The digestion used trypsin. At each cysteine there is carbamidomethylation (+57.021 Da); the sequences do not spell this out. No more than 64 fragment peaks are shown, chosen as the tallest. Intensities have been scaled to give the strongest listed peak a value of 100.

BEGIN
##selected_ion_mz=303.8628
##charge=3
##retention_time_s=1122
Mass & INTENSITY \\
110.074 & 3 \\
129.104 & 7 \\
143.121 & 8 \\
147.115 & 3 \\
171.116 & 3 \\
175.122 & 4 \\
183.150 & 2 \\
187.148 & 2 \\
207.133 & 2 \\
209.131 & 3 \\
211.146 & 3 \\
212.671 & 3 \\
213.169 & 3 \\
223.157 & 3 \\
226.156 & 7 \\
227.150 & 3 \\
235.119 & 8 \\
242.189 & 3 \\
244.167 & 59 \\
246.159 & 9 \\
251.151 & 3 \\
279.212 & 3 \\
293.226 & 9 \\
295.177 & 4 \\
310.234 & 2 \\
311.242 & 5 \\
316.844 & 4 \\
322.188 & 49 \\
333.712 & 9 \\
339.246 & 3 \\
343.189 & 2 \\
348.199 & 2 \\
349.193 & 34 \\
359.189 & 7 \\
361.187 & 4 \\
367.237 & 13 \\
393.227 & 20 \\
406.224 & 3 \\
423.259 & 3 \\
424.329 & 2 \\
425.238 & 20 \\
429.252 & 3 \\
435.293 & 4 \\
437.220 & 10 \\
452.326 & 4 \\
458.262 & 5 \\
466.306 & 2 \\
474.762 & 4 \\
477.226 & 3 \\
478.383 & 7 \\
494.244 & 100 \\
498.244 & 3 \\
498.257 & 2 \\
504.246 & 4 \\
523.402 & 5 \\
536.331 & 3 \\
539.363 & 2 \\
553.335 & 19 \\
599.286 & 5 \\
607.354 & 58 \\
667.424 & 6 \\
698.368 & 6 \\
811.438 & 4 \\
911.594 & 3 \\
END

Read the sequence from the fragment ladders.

The precursor at m/z 303.8628, charge 3+, has a neutral mass of 908.567 Da.

y ladder as read from the C-terminus, with water plus a proton (19.018) as the base:
y1 147.115: +128.097 = K
y2 244.167: +97.052 = P
y3 359.189: +115.022 = D
y4 458.262: +99.073 = V
MH+ - last y ion: 451.31 = residues left unassigned

b series, read from the N-terminus, beginning at a proton (1.007):
b2 242.189: +241.182 = a gap that fits K + L/I (order open)
b3 339.246: +97.057 = P
b4 452.326: +113.080 = L/I

Sequence with mass gaps: (241.182 Da)PLVDPK. L stands for leucine or isoleucine, which have the same mass.

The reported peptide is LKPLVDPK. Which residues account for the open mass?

The gap of 241.182 is LK, calculated 241.179.
The whole peptide comes to 908.570 Da, against 908.567 measured.

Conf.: confident, 99%
Assignments: y1 = 147.115; y2 = 244.167; y3 = 359.189; y4 = 458.262; b2 = 242.189; b3 = 339.246; b4 = 452.326; b6++ = 333.712; y1-H2O = 129.104; y2-H2O = 226.156; y5-H2O = 553.335; b4-NH3 = 435.293; a3 = 311.242; a4 = 424.329; internal PLVD = 425.238